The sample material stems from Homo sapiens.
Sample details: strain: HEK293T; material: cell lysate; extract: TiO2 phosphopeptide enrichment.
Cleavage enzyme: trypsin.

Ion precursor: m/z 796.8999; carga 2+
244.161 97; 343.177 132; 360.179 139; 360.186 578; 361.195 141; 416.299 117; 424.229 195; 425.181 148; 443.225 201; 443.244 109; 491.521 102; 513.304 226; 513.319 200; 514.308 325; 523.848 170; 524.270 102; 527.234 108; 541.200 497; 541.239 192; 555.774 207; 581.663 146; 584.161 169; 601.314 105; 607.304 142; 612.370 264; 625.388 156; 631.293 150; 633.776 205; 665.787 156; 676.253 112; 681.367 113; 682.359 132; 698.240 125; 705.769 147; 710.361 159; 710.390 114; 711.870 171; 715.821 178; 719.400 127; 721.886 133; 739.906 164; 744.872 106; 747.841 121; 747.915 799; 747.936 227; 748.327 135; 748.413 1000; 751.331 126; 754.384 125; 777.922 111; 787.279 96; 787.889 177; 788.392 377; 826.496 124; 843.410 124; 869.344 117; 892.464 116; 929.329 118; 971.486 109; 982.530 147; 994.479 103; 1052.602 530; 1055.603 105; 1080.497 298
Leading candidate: SSGKT[Phospho]PETLVPTAPK, fair, 80% or S[Phospho]SGKTPETLVPTAPK, speculative, 5%
Too few site-determining ions to place the modification firmly.
Source protein: Mediator of DNA damage checkpoint protein 1 (MDC1, Q14676)
Residues: 1399-1413
Species: Homo sapiens
Peak assignments (top candidate): 360.186 = b4, 443.225 = b5-H3PO4, 513.304 = y5, 541.200 = b5, 612.370 = y6, 631.293 = b12-NH3^2, 681.367 = y12^2, 744.872 = y14-NH3^2, 747.915 = precursor-H3PO4^2, 748.413 = precursor-H3PO4^2 13C, 787.889 = precursor-H2O^2, 788.392 = precursor-NH3^2, 826.496 = y8, 982.530 = b10-H3PO4, 1052.602 = y10, 1080.497 = b10